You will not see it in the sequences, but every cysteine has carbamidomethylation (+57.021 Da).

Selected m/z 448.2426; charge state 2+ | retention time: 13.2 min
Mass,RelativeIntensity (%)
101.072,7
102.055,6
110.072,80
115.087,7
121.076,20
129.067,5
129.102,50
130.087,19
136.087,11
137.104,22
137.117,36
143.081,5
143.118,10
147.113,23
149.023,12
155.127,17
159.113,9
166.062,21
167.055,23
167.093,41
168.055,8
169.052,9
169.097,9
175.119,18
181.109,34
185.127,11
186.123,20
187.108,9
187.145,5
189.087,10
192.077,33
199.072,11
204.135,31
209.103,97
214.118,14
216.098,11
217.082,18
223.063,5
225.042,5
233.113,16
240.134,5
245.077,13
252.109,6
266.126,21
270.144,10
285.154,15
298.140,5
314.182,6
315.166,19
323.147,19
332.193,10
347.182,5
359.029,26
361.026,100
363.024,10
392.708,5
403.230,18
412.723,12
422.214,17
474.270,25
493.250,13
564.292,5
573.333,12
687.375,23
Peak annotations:
101.072  immonium Q
110.072  immonium H
129.102  y(1)-H2O
130.087  y(1)-NH3
147.113  y(1)
181.109  a(2)
186.123  y(2)-H2O
187.108  y(2)-NH3
204.135  y(2)
209.103  b(2)
285.154  int NVA
314.182  y(3)-H2O
315.166  y(3)-NH3
323.147  b(3)
332.193  y(3)
403.230  y(4)
412.723  y(8)(2+)
422.214  b(4)
474.270  y(5)
493.250  b(5)
564.292  b(6)
573.333  y(6)
687.375  y(7)
Assignment: AHNVAAQGK (confidence 0.99)
Formula: C37H62N14O12; Precursor mass error: +3.9 ppm; Intensity explained: 47%

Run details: Species: Homo sapiens. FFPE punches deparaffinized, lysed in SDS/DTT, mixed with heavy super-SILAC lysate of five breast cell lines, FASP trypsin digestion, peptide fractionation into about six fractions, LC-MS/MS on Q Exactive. Sample details: material: breast tumour tissue (FFPE) spiked with super-SILAC mix. The fragmentation method was HCD.